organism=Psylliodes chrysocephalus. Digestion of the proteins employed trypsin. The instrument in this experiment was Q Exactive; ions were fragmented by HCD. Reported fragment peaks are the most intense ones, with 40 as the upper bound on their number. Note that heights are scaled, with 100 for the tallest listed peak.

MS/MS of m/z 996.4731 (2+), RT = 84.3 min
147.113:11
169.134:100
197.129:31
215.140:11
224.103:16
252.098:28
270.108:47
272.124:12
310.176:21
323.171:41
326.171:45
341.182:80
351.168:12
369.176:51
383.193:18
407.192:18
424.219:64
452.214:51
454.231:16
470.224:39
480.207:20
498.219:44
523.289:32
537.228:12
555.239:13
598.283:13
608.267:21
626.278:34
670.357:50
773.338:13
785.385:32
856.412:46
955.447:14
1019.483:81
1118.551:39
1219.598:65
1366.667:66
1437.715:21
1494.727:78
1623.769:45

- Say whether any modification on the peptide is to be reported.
  Yes, it has deamidation on N1.

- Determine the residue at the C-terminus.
  Lysine, symbol K.

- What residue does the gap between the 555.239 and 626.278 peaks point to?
  Gap: 71.039 | Match: alanine (A) | Residue mass: 71.037

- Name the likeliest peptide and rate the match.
  N(deam)GPVEGAFTVYADFVNYK
Estimated probability: 0.99

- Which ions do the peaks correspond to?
  147.113 y1, 169.134 internal-PV-CO, 197.129 internal-PV, 252.098 b3-H2O, 270.108 b3, 310.176 y2, 326.171 internal-PVE, 341.182 a4, 351.168 b4-H2O, 369.176 b4, 383.193 internal-GPVE, 407.192 y3-NH3, 424.219 y3, 454.231 internal-PVEGA, 470.224 a5, 480.207 b5-H2O, 498.219 b5, 523.289 y4, 537.228 b6-H2O, 555.239 b6, 598.283 a7, 608.267 b7-H2O, 626.278 b7, 670.357 y5, 785.385 y6, 856.412 y7, 955.447 b10-H2O, 1019.483 y8, 1118.551 y9, 1219.598 y10, 1366.667 y11, 1437.715 y12, 1494.727 y13, 1623.769 y14

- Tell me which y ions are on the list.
  y1, y2, y3, y4, y5, y6, y7, y8, y9, y10, y11, y12, y13 and y14.